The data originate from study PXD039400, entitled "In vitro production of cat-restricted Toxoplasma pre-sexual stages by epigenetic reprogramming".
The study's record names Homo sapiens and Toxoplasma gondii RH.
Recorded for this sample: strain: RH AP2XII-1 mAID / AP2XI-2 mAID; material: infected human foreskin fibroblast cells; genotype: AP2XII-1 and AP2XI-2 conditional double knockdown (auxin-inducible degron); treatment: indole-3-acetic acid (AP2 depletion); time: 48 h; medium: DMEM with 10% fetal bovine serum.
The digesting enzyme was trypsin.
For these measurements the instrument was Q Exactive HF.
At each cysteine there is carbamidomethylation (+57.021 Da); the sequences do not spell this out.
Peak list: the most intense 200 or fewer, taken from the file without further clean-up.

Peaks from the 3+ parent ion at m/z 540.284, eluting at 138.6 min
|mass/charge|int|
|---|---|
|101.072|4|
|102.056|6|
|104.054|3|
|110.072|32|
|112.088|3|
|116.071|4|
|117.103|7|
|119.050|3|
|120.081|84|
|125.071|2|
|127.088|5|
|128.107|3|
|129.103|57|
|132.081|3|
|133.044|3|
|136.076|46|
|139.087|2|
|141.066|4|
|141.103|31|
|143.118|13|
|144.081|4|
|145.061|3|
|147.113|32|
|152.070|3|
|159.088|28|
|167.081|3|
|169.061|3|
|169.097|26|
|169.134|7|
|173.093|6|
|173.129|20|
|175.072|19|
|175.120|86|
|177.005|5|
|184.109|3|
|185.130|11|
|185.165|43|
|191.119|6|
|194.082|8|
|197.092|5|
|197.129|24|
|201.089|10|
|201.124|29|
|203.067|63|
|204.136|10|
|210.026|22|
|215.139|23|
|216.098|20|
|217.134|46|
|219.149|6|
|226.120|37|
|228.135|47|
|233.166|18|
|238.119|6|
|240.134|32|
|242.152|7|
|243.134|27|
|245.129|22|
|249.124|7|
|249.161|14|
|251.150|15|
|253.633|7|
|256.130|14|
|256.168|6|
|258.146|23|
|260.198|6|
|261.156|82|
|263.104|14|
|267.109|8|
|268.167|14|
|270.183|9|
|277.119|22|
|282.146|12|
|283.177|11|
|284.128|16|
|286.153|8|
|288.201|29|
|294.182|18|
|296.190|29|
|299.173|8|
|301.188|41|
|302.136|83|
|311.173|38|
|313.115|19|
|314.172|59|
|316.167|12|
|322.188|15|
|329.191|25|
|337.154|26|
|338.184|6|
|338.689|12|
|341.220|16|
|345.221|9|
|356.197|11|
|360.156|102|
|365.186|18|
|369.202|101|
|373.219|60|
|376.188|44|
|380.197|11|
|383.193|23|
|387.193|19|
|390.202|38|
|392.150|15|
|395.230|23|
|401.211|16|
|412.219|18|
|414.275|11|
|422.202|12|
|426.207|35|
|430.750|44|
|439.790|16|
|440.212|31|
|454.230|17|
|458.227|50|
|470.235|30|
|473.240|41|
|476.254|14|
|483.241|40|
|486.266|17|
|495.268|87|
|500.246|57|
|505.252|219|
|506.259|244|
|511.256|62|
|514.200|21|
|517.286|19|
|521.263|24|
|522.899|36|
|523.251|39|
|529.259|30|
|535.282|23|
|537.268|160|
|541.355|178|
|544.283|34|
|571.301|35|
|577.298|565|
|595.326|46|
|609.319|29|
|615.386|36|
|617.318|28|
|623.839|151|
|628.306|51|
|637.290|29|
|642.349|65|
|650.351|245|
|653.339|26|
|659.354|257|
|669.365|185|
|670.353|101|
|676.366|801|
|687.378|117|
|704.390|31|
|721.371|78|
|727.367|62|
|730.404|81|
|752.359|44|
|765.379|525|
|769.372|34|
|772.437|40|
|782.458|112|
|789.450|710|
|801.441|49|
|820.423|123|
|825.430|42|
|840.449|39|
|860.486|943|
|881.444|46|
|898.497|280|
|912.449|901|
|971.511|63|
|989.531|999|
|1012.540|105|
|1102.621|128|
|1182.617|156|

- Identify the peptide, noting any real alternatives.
  SDVAGSLEALVAHGHR (confidence 99%)

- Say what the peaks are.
  102.056 imm(E), 110.072 imm(H), 112.088 imm(R-NH3), 145.061 int. GS, 173.093 int. EA-CO, 173.129 int. SL-CO, 175.072 a2, 175.120 y1, 185.130 int. AL, 201.089 int. EA, 201.124 int. SL, 203.067 b2, 215.139 int. LE-CO, 216.098 int. AGS, 228.135 int. VAG, 240.134 int. GSL-H2O, 243.134 int. LE, 253.633 y4 2+, 258.146 int. GSL, 284.128 b3-H2O, 302.136 b3, 314.172 int. LEA, 338.689 y6 2+, 369.202 y3, 395.230 y7 2+, 430.750 y8 2+, 486.266 y9-H2O 2+, 495.268 y9 2+, 506.259 y4, 577.298 y5, 595.326 y11 2+, 623.839 y12 2+, 650.351 y13-H2O 2+, 659.354 y13 2+, 676.366 y6, 789.450 y7, 860.486 y8, 971.511 y9-H2O, 989.531 y9, 1102.621 y10
Probable second peptide in the scan: APFDLFENK [z=2] - 147.113 y1, 169.097 b2, 261.156 y2, 316.167 b3, 390.202 y3, 537.268 y4, 765.379 y6, 912.449 y7